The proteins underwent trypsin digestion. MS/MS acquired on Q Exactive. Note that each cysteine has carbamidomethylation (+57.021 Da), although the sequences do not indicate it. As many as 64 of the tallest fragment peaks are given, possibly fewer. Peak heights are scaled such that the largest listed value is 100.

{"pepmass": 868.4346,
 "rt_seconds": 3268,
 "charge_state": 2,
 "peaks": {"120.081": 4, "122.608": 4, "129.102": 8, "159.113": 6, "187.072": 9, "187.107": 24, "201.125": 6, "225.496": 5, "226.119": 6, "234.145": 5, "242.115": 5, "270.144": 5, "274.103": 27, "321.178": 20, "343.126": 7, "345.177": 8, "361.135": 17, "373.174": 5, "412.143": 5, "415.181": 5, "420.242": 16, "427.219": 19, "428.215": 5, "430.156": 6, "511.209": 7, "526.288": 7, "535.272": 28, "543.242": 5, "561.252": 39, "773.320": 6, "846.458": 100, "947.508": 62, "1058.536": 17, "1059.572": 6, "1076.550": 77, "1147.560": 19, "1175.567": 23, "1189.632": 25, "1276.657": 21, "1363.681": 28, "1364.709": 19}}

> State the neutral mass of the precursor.
Evaluating 2 × (m/z − 1.00728) gives 1734.855 Da.

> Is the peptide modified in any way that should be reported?
The answer is no.

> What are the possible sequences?
1) VSGESSIETPTIDVSSK [confident, 99%]

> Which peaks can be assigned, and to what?
234.15 (y2), 321.18 (y3), 420.24 (y4), 535.27 (y5), 846.46 (y8), 947.51 (y9), 1076.55 (y10), 1189.63 (y11), 1276.66 (y12), 1363.68 (y13), 187.11 (b2), 373.17 (b4), 129.10 (y1-H2O), 1058.54 (y10-H2O), 226.12 (b3-H2O), 159.11 (a2), 345.18 (a4), 187.07 (internal GE), 201.13 (internal SI), 274.10 (internal SGE), 361.14 (internal SGES), 427.22 (internal PTID), 526.29 (internal PTIDV)

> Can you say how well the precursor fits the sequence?
The mass error is +1.3 ppm, as the calculated m/z is 868.4334.